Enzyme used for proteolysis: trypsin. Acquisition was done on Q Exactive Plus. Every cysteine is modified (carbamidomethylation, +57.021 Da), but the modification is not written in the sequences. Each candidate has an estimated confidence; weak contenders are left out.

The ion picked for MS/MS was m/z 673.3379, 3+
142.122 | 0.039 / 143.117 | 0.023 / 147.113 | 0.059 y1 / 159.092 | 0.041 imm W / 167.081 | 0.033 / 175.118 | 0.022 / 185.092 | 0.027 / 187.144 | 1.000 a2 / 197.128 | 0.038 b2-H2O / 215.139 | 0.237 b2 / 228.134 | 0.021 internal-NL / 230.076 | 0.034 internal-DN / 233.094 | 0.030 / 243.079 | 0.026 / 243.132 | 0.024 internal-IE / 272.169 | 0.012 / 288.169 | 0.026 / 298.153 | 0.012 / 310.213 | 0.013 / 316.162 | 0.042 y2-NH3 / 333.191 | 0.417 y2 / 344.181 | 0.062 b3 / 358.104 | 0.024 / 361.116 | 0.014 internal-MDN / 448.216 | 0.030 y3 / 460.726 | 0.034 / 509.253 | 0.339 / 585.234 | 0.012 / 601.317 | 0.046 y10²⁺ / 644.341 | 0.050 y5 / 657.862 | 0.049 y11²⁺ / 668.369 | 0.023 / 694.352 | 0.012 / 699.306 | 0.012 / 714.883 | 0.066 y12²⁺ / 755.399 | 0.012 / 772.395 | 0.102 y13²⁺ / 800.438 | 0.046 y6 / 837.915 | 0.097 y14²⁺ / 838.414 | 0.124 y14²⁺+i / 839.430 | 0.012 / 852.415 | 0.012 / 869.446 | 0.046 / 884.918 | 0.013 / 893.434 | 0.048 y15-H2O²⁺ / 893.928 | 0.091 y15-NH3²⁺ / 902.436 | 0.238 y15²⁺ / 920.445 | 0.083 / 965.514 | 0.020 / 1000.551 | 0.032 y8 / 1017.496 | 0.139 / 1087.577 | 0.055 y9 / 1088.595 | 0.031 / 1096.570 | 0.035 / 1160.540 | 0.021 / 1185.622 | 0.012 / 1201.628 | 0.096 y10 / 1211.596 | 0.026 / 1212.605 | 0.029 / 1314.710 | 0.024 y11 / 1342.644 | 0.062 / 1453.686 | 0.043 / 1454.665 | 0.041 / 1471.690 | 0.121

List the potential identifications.
TIEMDNLNSSIRPVDWK
Chance of being right: 0.99
Could also be: none in contention

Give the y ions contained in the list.
y1, y2, y3, y5, y6, y8, y9, y10, y11, y12, y13, y14 and y15.

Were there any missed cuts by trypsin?
It has none.

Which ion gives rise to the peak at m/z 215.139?
m/z 215.139 is identified as b2, representing the first 2 residues (TI), charge 1+.

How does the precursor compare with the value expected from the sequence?
Theoretical m/z = 673.3386, thus error = -1.0 ppm.